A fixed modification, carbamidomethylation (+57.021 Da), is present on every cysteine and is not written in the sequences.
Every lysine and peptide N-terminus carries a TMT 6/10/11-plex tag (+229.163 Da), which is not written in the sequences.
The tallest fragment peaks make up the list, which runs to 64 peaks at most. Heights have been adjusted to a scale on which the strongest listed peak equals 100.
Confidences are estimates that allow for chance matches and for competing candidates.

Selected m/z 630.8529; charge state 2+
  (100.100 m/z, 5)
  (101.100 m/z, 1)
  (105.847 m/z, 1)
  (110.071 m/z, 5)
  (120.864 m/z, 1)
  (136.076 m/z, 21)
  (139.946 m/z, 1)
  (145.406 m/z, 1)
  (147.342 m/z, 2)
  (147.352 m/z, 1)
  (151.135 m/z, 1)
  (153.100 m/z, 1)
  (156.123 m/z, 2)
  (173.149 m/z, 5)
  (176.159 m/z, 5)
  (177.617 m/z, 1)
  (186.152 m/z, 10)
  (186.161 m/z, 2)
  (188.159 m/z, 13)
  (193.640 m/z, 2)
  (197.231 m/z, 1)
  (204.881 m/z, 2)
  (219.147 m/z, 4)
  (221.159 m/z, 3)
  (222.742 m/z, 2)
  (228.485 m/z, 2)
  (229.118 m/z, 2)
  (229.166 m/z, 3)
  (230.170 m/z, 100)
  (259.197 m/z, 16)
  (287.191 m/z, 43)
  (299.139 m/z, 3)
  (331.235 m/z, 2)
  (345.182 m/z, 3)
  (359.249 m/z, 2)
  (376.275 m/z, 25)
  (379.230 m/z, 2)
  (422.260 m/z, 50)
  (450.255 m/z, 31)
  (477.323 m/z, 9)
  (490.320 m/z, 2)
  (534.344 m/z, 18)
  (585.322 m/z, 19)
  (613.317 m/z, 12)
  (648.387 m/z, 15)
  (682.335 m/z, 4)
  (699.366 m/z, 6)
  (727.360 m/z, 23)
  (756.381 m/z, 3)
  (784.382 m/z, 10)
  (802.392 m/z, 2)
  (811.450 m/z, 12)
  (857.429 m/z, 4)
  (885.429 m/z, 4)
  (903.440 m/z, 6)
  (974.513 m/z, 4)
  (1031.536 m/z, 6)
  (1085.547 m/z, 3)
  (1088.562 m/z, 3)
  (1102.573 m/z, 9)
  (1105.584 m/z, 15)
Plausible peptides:
1) GYYNGTK (99%)
Error: -0.3 ppm; Bond coverage: 6 of 6; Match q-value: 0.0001; Source protein: Peptidyl-prolyl cis-trans isomerase-like 1 (PPIL1, Q9Y3C6); Protein's organism: Homo sapiens; Order taken from the database: none
Peak assignments: y1 376.275, y2 477.323, y3 534.344, y4 648.387, y5 811.450, y6 974.513, b1 287.191, b2 450.255, b3 613.317, b4 727.360, b5 784.382, b6 885.429, y1-NH3 359.249, a1 259.197, a2 422.260, a3 585.322, a4 699.366, a6 857.429, imm(Y) 136.076, intact tag 230.170

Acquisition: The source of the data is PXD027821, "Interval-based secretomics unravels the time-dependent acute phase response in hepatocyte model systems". The material is from Homo sapiens. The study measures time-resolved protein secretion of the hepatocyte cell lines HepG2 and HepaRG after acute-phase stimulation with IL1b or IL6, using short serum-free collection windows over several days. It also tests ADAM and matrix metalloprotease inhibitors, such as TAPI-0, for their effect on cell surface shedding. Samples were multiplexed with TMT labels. Secretomes dried, processed by SP3, digested with trypsin/LysC, TMT-labelled, pooled, high-pH reversed-phase fractionated into 8 fractions; nanoLC C18 50 cm, DDA on Q Exactive Plus or Orbitrap Fusion Lumos. Proteins were subjected to digestion with trypsin.